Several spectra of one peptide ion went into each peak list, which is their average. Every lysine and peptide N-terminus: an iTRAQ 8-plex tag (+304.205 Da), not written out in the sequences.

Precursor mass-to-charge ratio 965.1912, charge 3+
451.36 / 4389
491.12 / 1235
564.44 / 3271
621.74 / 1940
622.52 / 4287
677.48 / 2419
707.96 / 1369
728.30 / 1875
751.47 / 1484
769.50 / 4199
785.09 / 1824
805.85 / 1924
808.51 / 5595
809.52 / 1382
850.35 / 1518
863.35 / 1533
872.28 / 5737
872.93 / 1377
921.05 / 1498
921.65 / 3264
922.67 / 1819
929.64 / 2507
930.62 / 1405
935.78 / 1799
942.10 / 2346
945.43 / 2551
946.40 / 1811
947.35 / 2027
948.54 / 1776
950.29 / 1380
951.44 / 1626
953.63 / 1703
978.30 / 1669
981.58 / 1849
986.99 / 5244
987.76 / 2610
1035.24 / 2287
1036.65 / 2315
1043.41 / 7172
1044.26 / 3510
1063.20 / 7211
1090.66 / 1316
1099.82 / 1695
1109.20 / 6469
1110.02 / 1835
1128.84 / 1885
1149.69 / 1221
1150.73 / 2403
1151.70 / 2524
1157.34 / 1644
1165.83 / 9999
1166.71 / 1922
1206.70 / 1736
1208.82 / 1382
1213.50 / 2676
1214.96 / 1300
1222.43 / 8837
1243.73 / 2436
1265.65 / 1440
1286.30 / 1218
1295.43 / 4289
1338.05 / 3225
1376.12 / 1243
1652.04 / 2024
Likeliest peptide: IITHPN[+0.9840]FN[+0.9840]GNTLDNDIMLIK (prob. 75%); alternatively IITHPN[+0.9840]FNGN[+0.9840]TLDNDIMLIK (prob. 10%); alternatively IITHPNFN[+0.9840]GN[+0.9840]TLDNDIMLIK (prob. 10%)
Ions assigned for the leading candidate: 451.36 -> y1, 564.44 -> y2, 622.52 -> b8^2, 677.48 -> y3, 707.96 -> b10^2, 751.47 -> b4-H2O, 769.50 -> b4, 808.51 -> y4, 809.52 -> y4+i, 872.28 -> b13^2, 921.65 -> y5, 922.67 -> y5+i, 929.64 -> b14^2, 953.63 -> a6, 981.58 -> b6, 986.99 -> b15^2, 1036.65 -> y6, 1043.41 -> b16^2, 1063.20 -> y16^2, 1109.20 -> b17^2, 1150.73 -> y7, 1165.83 -> b18^2, 1222.43 -> b19^2, 1243.73 -> b8, 1265.65 -> y8

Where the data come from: This sample is of Arabidopsis thaliana origin. Fragmentation method: CID. Fragments were measured at unit resolution, so match them within 0.5 m/z.